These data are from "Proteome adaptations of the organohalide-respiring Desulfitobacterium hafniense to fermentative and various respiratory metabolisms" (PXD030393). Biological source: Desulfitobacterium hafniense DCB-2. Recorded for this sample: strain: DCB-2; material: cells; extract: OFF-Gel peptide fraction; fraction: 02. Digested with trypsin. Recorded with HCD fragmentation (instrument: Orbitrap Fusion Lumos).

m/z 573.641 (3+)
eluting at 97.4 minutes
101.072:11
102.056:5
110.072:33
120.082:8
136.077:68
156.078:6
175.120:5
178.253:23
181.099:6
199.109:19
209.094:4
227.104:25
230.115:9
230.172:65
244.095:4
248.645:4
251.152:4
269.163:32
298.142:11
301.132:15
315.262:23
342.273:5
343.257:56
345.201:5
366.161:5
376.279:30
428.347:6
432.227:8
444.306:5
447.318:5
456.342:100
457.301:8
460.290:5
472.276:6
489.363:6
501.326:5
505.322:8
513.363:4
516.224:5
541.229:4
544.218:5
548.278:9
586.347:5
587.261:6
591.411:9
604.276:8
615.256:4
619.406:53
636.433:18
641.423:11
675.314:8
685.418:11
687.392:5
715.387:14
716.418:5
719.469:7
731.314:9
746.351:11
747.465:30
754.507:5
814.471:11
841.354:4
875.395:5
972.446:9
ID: [TMT6plex]-ILYQPEAAGDYHL
Confidence: 99%
Molecular formula: C77[13C]4H120N17[15N]O23
Calculated mass: 1717.8878 Da
Matched intensity: 69%
Protein match: GreA/GreB family elongation factor (Dhaf_4883, B8G0E1)
Position in protein: 126-138
Fragment assignments: 269.163 y2; 432.227 y3; 604.276 y5; 675.314 y6; 746.351 y7; 875.395 y8; 972.446 y9; 343.257 b1; 456.342 b2; 619.406 b3; 747.465 b4; 251.152 y2-H2O; 315.262 a1; 428.347 a2; 591.411 a3; 719.469 a4; 199.109 internal-PE-CO; 209.094 internal-PE-H2O; 227.104 internal-PE; 244.095 internal-AGD; 298.142 internal-PEA; 301.132 internal-YH; 541.229 internal-PEAAGD; 101.072 immonium Q; 102.056 immonium E; 110.072 immonium H; 136.077 immonium Y; 230.172 tag ion